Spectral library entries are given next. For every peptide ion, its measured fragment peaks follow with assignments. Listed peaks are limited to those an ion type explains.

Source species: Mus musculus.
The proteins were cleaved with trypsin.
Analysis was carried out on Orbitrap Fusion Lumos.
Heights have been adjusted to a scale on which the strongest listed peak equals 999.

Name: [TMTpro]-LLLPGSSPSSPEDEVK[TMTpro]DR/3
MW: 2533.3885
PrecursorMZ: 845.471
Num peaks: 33
155.081 33 int. PG
175.118 258 y(1)
224.103 30 int. PGS-H2O
242.113 38 int. PGS
305.214 145 intact tag
390.302 152 a(1)
418.298 429 b(1)
466.779 33 y(5)-H2O^2
503.385 35 a(2)
531.381 693 b(2)
616.469 69 a(3)
644.465 892 b(3)
689.858 57 y(9)^2
722.446 35 y(3)
821.512 45 y(4)
885.569 75 b(6)
950.556 282 y(5)
954.587 55 b(7)-H2O
972.601 89 b(7)
1065.578 72 y(6)
1291.678 377 y(8)
1378.713 48 y(9)
1465.739 91 y(10)
1562.793 390 y(11)
1584.846 32 b(13)
1649.823 65 y(12)
1736.852 43 y(13)
1793.873 95 y(14)
1872.917 48 y(15)-H2O
1890.929 999 y(15)
2004.014 123 y(16)
2117.086 51 y(17)
2360.268 54 b(17)
Match confidence: 99%

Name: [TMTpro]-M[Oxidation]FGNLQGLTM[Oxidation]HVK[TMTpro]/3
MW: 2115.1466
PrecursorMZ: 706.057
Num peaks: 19
110.071 301 immonium H
120.081 95 immonium F
305.214 269 intact tag
451.320 999 y(1)
452.250 133 b(1)
550.388 487 y(2)
687.447 533 y(3)
770.382 286 b(4)
770.483 216 y(4)-CH4SO
819.466 136 b(5)-CH4SO
871.532 150 y(5)-CH4SO
883.465 337 b(5)
935.531 98 y(5)
947.523 167 b(6)-CH4SO
1004.548 160 b(7)-CH4SO
1011.532 113 b(6)
1041.635 118 y(7)-CH4SO
1068.546 273 b(7)
1117.625 105 b(8)-CH4SO
Match confidence: 99%

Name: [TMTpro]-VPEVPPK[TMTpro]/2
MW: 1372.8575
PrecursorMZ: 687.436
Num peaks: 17
199.107 11 int. PE-CO
227.102 45 int. PE
305.214 171 intact tag
326.171 36 int. PEV
376.287 291 a(1)
404.283 788 b(1)
423.223 13 int. PEVP
451.319 213 y(1)
548.373 155 y(2)
602.383 16 a(3)
627.415 25 y(3)-H2O
630.378 162 b(3)
645.425 999 y(3)
701.451 49 a(4)
729.446 172 b(4)
744.493 76 y(4)
970.588 255 y(6)
Match confidence: 99%

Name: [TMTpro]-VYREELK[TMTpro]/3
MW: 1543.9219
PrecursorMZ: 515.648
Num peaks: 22
305.214 406 intact tag
376.288 121 a(1)
404.283 627 b(1)
451.320 999 y(1)
564.404 569 y(2)
567.345 208 b(2)
675.437 64 y(3)-H2O
706.417 258 b(3)-NH3
723.447 162 b(3)
804.478 71 y(4)-H2O
822.488 208 y(4)
824.495 145 a(4)
835.463 423 b(4)-NH3
852.489 89 b(4)
953.538 137 a(5)
964.505 276 b(5)-NH3
981.532 509 b(5)
1066.620 118 a(6)
1077.592 55 b(6)-NH3
1094.616 182 b(6)
1124.625 73 y(6)-NH3
1141.651 69 y(6)
Match confidence: 99%

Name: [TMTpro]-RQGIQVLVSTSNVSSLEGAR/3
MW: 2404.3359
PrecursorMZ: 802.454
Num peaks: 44
158.092 102 y(1)-NH3
175.119 294 y(1)
202.082 68 int. SN
286.151 74 y(3)-NH3
303.177 489 y(3)
305.214 53 intact tag
415.193 44 y(4)-NH3
432.220 88 y(4)
545.304 69 y(5)
629.369 132 b(3)-NH3
632.336 181 y(6)
719.367 588 y(7)
731.484 136 a(4)
742.452 182 b(4)-NH3
759.478 110 b(4)
818.436 201 y(8)
859.541 203 a(5)
870.511 219 b(5)-NH3
887.538 855 b(5)
915.455 44 y(9)-NH3
932.478 228 y(9)
958.611 626 a(6)
969.579 173 b(6)-NH3
986.606 851 b(6)
1019.509 399 y(10)
1071.695 333 a(7)
1082.664 70 b(7)-NH3
1099.690 999 b(7)
1120.557 277 y(11)
1170.764 153 a(8)
1189.577 79 y(12)-H2O
1198.758 452 b(8)
1207.588 827 y(12)
1267.779 92 b(9)-H2O
1285.789 203 b(9)
1306.658 408 y(13)
1368.828 89 b(10)-H2O
1419.741 186 y(14)
1455.857 62 b(11)-H2O
1473.872 78 b(11)
1518.810 67 y(15)
1569.893 71 b(12)-H2O
1587.906 292 b(12)
1844.032 86 b(15)-NH3
Match confidence: 99%

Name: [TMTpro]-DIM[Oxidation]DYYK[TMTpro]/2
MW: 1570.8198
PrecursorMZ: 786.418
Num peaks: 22
305.214 380 intact tag
392.246 136 a(1)
420.241 999 b(1)
451.319 766 y(1)
505.330 607 a(2)
533.325 390 b(2)
614.383 452 y(2)
616.362 155 b(3)-CH4SO
680.360 63 b(3)
731.389 798 b(4)-CH4SO
777.447 739 y(3)
795.387 294 b(4)
892.473 219 y(4)
894.452 356 b(5)-CH4SO
930.456 55 a(5)
958.452 113 b(5)
975.510 299 y(5)-CH4SO
1039.509 52 y(5)
1057.516 258 b(6)-CH4SO
1088.596 233 y(6)-CH4SO
1121.522 100 b(6)
1152.594 41 y(6)
Match confidence: 99%